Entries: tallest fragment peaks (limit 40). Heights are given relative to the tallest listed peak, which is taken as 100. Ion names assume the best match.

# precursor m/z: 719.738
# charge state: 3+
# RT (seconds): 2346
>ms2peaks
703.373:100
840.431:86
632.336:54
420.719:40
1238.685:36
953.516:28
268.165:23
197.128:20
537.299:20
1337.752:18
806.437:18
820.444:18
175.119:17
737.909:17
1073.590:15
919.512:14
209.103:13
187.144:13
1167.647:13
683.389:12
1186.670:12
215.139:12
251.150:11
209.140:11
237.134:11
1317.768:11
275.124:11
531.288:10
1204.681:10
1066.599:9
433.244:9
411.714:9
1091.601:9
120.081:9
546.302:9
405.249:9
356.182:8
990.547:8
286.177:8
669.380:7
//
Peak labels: 175.119: y1 | 531.288: y4 | 632.336: y5 | 703.373: y6 | 840.431: y7 | 420.719: y7(2+) | 953.516: y8 | 1066.599: y9 | 1167.647: y10 | 1238.685: y11 | 1337.752: y12 | 669.380: y12(2+) | 737.909: y13(2+) | 806.437: y14(2+) | 215.139: b2 | 286.177: b3 | 433.244: b4 | 683.389: b6 | 820.444: b7 | 919.512: b8 | 990.547: b9 | 1091.601: b10 | 546.302: b10(2+) | 1204.681: b11 | 1317.768: b12 | 411.714: y7-H2O(2+) | 197.128: b2-H2O | 268.165: b3-H2O | 1073.590: b10-H2O | 537.299: b10-H2O(2+) | 1186.670: b11-H2O | 187.144: a2 | 405.249: a4 | 209.103: internal HA | 209.140: internal HV-CO | 237.134: internal HV | 251.150: internal LH | 275.124: internal HH | 120.081: imm F
Plausible peptides:
1. LTAFLHHVATLIHATVQER | 0.99
Formula: C98H157N29O26
Calculated mass: 2156.1855 Da
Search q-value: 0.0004

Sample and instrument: The protease here was trypsin. Recorded on Orbitrap Fusion.